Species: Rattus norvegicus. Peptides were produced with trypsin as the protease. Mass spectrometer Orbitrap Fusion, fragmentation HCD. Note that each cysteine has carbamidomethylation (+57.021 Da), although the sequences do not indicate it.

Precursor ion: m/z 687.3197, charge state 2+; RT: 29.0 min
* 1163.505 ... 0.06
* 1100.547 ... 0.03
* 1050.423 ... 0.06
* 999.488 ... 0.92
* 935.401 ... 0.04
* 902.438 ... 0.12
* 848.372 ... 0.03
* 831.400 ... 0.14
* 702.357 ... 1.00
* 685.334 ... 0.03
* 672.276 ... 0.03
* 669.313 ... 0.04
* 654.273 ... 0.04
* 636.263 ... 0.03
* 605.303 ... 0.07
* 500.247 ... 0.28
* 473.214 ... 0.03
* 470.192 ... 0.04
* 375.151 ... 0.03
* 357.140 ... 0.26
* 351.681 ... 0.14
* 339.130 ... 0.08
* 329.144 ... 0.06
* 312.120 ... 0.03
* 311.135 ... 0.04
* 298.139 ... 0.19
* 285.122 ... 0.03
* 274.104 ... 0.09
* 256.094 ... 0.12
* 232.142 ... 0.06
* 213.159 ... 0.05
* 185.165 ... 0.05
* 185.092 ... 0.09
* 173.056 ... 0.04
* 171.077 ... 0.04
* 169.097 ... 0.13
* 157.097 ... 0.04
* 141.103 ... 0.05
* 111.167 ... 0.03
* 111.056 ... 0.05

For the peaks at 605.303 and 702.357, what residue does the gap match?
The residue matching the gap of 97.054 is proline (P), residue mass 97.053.

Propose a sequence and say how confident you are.
GDTTPAEPPFEGR (99%)

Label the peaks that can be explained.
* 141.103 = int. PA-CO
* 169.097 = int. PA
* 173.056 = b2
* 232.142 = y2
* 256.094 = b3-H2O
* 274.104 = b3
* 298.139 = int. PAE
* 351.681 = y6++
* 357.140 = b4-H2O
* 375.151 = b4
* 500.247 = y9++
* 605.303 = y5
* 654.273 = b7-H2O
* 672.276 = b7
* 685.334 = y6-NH3
* 702.357 = y6
* 831.400 = y7
* 848.372 = b9-H2O
* 902.438 = y8
* 999.488 = y9
* 1100.547 = y10

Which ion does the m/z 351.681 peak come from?
The peak at m/z 351.681 is y6++: the last 6 residues (PPFEGR), charge 2+.

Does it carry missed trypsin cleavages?
Count: 0.

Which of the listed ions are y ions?
y2, y5, y6, y7, y8, y9 and y10.

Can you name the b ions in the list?
b2, b3, b4 and b7.